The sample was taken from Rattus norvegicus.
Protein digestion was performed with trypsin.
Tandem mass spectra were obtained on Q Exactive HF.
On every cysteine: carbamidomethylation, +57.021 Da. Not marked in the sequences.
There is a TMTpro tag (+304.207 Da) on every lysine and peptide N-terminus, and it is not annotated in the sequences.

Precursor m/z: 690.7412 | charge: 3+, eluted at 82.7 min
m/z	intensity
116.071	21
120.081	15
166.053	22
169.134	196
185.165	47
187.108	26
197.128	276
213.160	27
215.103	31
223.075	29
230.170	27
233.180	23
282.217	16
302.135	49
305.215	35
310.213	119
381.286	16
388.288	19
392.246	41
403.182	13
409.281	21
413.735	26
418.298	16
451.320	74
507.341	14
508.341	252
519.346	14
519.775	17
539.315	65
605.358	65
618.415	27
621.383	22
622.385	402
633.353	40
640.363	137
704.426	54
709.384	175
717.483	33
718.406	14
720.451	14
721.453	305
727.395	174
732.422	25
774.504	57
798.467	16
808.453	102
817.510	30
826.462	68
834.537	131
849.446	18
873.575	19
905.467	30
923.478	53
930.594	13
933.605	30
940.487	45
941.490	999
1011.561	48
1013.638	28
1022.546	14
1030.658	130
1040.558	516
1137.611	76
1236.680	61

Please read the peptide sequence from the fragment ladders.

Neutral precursor mass: 2069.202 Da, from m/z 690.7412 at charge 3+.

The y series is read from the C-terminus and starts from water plus a proton (19.018):
y1 451.320: +432.302 = K(+304.21)
y2 508.341: +57.021 = G
y3 622.385: +114.044 = N
y4 721.453: +99.068 = V
y5 834.537: +113.084 = L/I
y6 933.605: +99.068 = V
y7 1030.658: +97.053 = P
Beyond the last y ion, up to the whole peptide (MH+): 1039.55 = residues not identified by this step

b ladder, read from the N-terminal end, beginning with a proton (1.007):
b1 392.246: +391.239 = S with the terminal +304.21
b2 539.315: +147.069 = F
b3 640.363: +101.048 = T
b4 727.395: +87.032 = S
b5 826.462: +99.067 = V
b6 941.490: +115.028 = D
b7 1040.558: +99.068 = V
b8 1137.611: +97.053 = P
b9 1236.680: +99.069 = V

So the match is SFTSVDVPVIVNGK, and its mass works out to 2069.202 Da. Caveat: nothing in these steps tells L from I.

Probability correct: 0.99
Fragment assignments: 941.490: b6, 1040.558: b7, 622.385: y3, 721.453: y4, 197.128: int(VP), 508.341: y2, 169.134: int(VP-CO), 709.384: b4-H2O, 727.395: b4, 640.363: b3, 834.537: y5, 1030.658: y7, 310.213: int(PVI), 808.453: b5-H2O, 1137.611: b8, 451.320: y1, 826.462: b5, 605.358: y3-NH3, 539.315: b2, 1236.680: b9, 704.426: y4-NH3, 923.478: b6-H2O, 302.135: int(SVD), 185.165: int(VI-CO), 392.246: b1, 305.215: intact tag, 215.103: int(VD), 817.510: y5-NH3, 933.605: y6, 1013.638: y7-NH3, 213.160: int(VI), 187.108: int(SV), 409.281: int(VPVI), 798.467: a5, 120.081: F immonium, 1022.546: b7-H2O, 403.182: int(TSVD)